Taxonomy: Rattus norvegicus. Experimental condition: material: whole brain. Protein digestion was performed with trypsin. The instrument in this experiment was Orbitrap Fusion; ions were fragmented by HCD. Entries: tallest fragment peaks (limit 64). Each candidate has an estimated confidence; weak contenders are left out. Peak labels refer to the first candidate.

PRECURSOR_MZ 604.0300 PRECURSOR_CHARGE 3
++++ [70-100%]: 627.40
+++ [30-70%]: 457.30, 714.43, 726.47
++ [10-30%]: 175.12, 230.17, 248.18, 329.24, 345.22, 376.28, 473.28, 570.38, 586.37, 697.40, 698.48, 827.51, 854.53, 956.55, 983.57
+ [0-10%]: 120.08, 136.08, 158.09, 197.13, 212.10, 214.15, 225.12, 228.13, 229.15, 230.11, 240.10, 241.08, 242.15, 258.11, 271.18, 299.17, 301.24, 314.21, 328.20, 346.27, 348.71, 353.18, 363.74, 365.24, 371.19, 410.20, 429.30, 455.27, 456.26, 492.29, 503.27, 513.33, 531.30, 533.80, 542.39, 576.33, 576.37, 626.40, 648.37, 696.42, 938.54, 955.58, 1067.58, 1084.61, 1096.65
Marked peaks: 627.40 [b4], 457.30 [b2], 726.47 [b5], 714.43 [y6], 230.17 [tag ion], 586.37 [y5], 827.51 [y7], 570.38 [b3], 956.55 [y8], 175.12 [y1], 983.57 [b7], 329.24 [b1], 473.28 [y4], 345.22 [y3], 698.48 [a5], 854.53 [b6], 697.40 [y6-17], 1084.61 [y9], 258.11 [int QE], 242.15 [int QL], 1067.58 [y9-17], 456.26 [y4-17], 301.24 [a1], 353.18 [int QEL-18], 542.39 [a3], 158.09 [y1-17], 299.17 [int QLG], 240.10 [int QE-18], 938.54 [y8-18], 429.30 [a2], 271.18 [y2-17], 371.19 [int QEL], 533.80 [y9-18(2+)], 328.20 [y3-17], 455.27 [y4-18], 214.15 [int QL-28], 955.58 [a7], 230.11 [int QE-28], 228.13 [int VQ], 1096.65 [b8]
Best candidate: (tmt)-VQLGVQELQLQGLR - very high, 99%
PTMs: a TMT 6/10/11-plex tag on the N-terminus; Formula: C77[13C]4H141N22[15N]O23; Bonds covered: 12 of 13; Protein's organism: Rattus norvegicus; Measured neutral mass: 1809.068 Da; Order taken from the database: G12-L13